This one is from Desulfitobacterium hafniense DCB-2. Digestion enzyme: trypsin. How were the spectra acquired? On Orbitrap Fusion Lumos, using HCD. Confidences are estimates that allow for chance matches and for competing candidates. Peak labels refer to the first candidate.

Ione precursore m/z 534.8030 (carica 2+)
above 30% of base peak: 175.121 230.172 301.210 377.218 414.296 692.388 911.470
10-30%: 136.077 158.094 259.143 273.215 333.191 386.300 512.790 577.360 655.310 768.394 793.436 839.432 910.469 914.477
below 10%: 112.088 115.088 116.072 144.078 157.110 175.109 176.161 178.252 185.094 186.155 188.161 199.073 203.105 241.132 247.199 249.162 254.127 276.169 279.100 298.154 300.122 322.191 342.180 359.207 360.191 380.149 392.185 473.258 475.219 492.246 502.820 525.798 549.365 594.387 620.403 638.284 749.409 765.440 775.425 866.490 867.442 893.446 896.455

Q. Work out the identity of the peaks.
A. 175.12 -> y1, 276.17 -> y2, 377.22 -> y3, 492.25 -> y4, 655.31 -> y5, 768.39 -> y6, 301.21 -> b1, 414.30 -> b2, 577.36 -> b3, 692.39 -> b4, 793.44 -> b5, 157.11 -> y1-H2O, 158.09 -> y1-NH3, 259.14 -> y2-NH3, 359.21 -> y3-H2O, 360.19 -> y3-NH3, 475.22 -> y4-NH3, 638.28 -> y5-NH3, 775.43 -> b5-H2O, 273.22 -> a1, 386.30 -> a2, 549.37 -> a3, 765.44 -> a5, 525.80 -> precursor-H2O^2, 175.11 -> int. TT-CO, 185.09 -> int. TT-H2O, 203.11 -> int. TT, 279.10 -> int. YD, 380.15 -> int. YDT, 392.19 -> int. IYD, 112.09 -> R-NH3 immonium, 136.08 -> Y immonium, 230.17 -> intact tag

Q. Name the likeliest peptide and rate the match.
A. [+229.1629]-AIYDTTR [confident]

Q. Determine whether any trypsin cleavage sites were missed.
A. No missed sites.

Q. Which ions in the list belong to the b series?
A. b1, b2, b3, b4 and b5.